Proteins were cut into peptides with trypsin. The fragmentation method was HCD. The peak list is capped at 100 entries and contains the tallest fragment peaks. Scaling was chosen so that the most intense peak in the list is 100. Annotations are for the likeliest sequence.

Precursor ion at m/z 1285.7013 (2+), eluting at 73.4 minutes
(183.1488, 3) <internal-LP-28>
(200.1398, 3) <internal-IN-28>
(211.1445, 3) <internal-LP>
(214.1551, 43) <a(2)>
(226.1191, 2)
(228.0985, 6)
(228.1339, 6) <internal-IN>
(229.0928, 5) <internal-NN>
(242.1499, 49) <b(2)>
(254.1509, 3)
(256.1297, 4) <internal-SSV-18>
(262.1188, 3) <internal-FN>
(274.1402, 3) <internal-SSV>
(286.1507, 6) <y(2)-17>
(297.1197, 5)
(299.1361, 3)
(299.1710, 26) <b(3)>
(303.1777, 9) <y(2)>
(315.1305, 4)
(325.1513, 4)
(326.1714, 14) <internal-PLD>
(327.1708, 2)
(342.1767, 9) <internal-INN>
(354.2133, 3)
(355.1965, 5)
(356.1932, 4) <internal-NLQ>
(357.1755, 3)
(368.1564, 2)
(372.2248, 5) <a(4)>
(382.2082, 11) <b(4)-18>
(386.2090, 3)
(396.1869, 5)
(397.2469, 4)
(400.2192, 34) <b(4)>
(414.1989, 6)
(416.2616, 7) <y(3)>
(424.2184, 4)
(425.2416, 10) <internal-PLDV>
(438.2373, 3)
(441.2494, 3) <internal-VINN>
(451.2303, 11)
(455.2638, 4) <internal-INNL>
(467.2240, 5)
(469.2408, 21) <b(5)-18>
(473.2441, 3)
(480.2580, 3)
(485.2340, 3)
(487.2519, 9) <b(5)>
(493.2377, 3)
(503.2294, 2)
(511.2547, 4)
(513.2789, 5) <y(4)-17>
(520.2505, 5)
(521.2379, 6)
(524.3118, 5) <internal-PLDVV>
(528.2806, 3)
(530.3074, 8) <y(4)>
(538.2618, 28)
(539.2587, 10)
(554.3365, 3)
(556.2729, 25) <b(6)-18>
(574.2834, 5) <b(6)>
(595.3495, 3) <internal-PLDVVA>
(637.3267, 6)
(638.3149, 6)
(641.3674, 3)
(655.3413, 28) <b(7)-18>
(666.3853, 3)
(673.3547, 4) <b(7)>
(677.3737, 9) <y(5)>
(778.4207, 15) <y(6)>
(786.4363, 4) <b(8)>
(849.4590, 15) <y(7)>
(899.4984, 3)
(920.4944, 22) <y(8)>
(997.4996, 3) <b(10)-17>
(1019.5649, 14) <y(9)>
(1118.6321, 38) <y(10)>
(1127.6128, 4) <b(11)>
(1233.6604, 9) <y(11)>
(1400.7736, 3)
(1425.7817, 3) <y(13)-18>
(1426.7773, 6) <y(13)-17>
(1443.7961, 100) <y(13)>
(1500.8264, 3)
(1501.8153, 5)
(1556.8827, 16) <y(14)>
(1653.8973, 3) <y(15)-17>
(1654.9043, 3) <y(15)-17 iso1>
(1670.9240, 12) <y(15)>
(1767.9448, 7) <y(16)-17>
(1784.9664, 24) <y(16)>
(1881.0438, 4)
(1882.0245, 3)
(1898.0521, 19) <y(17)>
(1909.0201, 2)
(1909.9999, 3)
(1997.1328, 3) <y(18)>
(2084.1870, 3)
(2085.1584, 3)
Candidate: [+57.0215]-LAGTSSVINNLPLDVVAATFNLQR, favoured, 75%